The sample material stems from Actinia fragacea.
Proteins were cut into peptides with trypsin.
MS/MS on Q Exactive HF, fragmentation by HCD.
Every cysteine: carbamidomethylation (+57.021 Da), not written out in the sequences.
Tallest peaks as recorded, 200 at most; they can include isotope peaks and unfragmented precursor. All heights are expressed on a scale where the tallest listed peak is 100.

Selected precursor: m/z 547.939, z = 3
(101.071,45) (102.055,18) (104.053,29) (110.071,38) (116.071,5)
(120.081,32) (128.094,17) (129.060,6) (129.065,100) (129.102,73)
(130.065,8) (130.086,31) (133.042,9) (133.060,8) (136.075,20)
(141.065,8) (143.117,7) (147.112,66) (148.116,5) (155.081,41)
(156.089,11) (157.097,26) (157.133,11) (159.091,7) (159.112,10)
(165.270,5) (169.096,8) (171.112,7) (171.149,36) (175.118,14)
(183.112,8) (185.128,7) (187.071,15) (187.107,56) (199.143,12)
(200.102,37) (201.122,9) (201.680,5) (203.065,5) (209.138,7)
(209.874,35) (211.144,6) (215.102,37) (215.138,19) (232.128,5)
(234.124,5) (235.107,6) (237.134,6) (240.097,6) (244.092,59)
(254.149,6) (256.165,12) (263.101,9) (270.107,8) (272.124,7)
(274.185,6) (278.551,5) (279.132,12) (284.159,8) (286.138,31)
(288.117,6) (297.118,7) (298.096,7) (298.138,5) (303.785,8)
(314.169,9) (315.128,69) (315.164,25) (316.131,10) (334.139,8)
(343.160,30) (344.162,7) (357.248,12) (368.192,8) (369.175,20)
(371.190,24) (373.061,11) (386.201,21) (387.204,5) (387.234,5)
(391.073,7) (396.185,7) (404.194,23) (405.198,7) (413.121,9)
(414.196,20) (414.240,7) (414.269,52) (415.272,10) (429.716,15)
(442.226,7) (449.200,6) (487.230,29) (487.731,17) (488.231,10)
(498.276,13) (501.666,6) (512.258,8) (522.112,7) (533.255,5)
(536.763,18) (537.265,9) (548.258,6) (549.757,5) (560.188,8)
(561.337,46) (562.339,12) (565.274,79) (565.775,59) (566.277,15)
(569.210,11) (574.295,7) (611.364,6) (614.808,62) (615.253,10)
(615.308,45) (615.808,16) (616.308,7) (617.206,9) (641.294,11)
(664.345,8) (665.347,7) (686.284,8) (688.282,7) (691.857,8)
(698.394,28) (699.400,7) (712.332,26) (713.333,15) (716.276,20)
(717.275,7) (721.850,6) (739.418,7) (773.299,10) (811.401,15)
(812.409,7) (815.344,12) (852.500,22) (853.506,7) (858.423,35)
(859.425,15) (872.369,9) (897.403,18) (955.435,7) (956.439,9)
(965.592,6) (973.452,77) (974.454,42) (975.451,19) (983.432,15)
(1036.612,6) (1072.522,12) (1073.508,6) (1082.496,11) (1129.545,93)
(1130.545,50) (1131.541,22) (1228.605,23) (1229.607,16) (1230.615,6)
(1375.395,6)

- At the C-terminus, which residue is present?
  Lysine, symbol K.

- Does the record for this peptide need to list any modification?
  Yep: deamidation on N9.

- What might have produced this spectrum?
  AGADVVGVN[Deamidated]CHFGPIK
Certainty: high, 99%

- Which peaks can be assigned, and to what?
  a2 at 101.071; immonium H at 110.071; immonium F at 120.081; b2 at 129.065; y1-H2O at 129.102; y1-NH3 at 130.086; immonium C(cam) at 133.042; y1 at 147.112; y1 13C at 148.116; int. GP at 155.081; int. VG at 157.097; int. VV-CO at 171.149; int. AD at 187.071; int. DV-CO at 187.107; int. VV at 199.143; b3 at 200.102; int. PI at 211.144; int. DV at 215.102; int. GAD at 244.092; int. VVG at 256.165; int. GVN[Deamidated] at 272.124; int. ADV at 286.138; b4-H2O at 297.118; int. CH at 298.096; int. DVV at 314.169; b4 at 315.128; b4 13C at 316.131; int. GADV at 343.160; int. GADV 13C at 344.162; y3 at 357.248; int. DVVG at 371.190; a5 at 386.201; a5 13C at 387.204; b5-H2O at 396.185; int. N[Deamidated]CH at 413.121; b5 at 414.196; y4 at 414.269; y4 13C at 415.272; y7^2 at 429.716; y8^2 at 487.230; y8^2 13C at 487.731; y8^2 13C2 at 488.231; y9^2 at 536.763; y9^2 13C at 537.265; int. N[Deamidated]CHF at 560.188; y5 at 561.337; y5 13C at 562.339; y10^2 at 565.274; y10^2 13C at 565.775; y10^2 13C2 at 566.277; y11^2 at 614.808; y11^2 13C at 615.308; y11^2 13C2 at 615.808; y11^2 13C3 at 616.308; y12^2 at 664.345; y6 at 698.394; y6 13C at 699.400; y13^2 at 721.850; y7 at 858.423; y7 13C at 859.425; y8 at 973.452; y8 13C at 974.454; y8 13C2 at 975.451; y9 at 1072.522; y10 at 1129.545; y10 13C at 1130.545; y10 13C2 at 1131.541; y11 at 1228.605; y11 13C at 1229.607; y11 13C2 at 1230.615

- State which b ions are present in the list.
  b2, b3, b4 and b5.

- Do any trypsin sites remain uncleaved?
  No missed cleavages.

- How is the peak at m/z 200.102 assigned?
  m/z 200.102 is b3: the first 3 residues (AGA), charge 1+.